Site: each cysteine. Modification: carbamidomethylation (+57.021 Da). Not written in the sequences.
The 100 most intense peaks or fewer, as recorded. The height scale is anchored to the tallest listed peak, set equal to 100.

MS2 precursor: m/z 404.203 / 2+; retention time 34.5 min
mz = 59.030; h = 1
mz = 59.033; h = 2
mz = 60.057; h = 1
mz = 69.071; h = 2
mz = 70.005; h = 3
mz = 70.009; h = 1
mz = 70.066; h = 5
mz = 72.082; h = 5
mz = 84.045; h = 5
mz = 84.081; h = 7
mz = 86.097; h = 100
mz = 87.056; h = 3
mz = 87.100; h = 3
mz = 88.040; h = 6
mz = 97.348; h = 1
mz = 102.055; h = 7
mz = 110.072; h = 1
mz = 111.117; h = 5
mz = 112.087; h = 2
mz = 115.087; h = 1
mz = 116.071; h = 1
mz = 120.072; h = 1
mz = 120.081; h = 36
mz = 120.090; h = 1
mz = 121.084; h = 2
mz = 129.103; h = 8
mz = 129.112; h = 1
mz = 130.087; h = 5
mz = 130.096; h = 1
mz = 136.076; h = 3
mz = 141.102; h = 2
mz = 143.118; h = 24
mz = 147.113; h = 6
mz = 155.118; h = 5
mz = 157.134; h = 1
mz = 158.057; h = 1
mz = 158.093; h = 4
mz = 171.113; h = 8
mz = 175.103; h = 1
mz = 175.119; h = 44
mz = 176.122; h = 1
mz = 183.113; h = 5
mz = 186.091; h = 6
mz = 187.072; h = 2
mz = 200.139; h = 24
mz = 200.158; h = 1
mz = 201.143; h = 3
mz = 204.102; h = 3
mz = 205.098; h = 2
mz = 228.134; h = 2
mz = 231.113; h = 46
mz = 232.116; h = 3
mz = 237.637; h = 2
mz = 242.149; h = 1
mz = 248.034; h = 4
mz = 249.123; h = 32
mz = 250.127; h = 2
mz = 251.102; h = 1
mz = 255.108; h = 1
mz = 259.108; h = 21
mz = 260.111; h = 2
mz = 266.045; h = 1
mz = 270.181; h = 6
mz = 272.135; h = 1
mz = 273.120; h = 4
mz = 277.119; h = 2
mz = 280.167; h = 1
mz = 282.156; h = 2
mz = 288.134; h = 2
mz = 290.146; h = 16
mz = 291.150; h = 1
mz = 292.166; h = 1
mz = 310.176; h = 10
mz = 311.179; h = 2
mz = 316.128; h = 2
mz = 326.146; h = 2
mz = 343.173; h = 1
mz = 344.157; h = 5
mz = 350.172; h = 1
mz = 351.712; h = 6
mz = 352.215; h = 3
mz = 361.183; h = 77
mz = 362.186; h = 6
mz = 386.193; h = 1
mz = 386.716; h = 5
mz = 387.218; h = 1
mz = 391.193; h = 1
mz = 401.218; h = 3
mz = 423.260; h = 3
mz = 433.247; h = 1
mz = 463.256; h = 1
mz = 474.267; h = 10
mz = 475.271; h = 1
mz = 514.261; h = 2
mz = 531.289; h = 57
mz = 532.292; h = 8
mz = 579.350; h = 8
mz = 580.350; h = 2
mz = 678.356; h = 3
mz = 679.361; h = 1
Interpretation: EFGLADR
Confidence in the match: 99%
Mods: none | Molecular formula: C35H54N10O12 | Calculated monoisotopic mass: 806.3923 Da | Bond coverage: 6 of 6 | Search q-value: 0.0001 | Residues the ladder does not order: none
Interpreted peaks: immonium E-18 = 84.05 | immonium L/I = 86.10 | immonium L/I iso1 = 87.10 | immonium D = 88.04 | a1 = 102.06 | immonium R-17 = 112.09 | immonium F = 120.08 | immonium F iso1 = 121.08 | immonium R = 129.11 | internal GL-28 = 143.12 | y1-17 = 158.09 | internal GL = 171.11 | y1 = 175.12 | y1 iso1 = 176.12 | internal AD = 187.07 | internal FG = 205.10 | y4(2+) = 237.64 | internal GLA = 242.15 | a2 = 249.12 | a2 iso1 = 250.13 | b2-18 = 259.11 | b2-18 iso1 = 260.11 | y2-18 = 272.14 | y2-17 = 273.12 | b2 = 277.12 | y2 = 290.15 | y2 iso1 = 291.15 | b3-18 = 316.13 | y3-18 = 343.17 | y3-17 = 344.16 | y3 = 361.18 | y3 iso1 = 362.19 | y4 = 474.27 | y4 iso1 = 475.27 | y5-17 = 514.26 | y5 = 531.29 | y5 iso1 = 532.29 | y6 = 678.36 | y6 iso1 = 679.36

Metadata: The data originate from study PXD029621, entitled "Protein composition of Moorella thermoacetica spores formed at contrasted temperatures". The sample material stems from Moorella thermoacetica ATCC 39073. Sample details: strain: ATCC 39073; material: spores; treatment: sporulation at 55 °C; medium: meat liver agar; extract: total spore protein extract. Proteins were proteolysed with trypsin. These are HCD spectra acquired on Exactive Plus.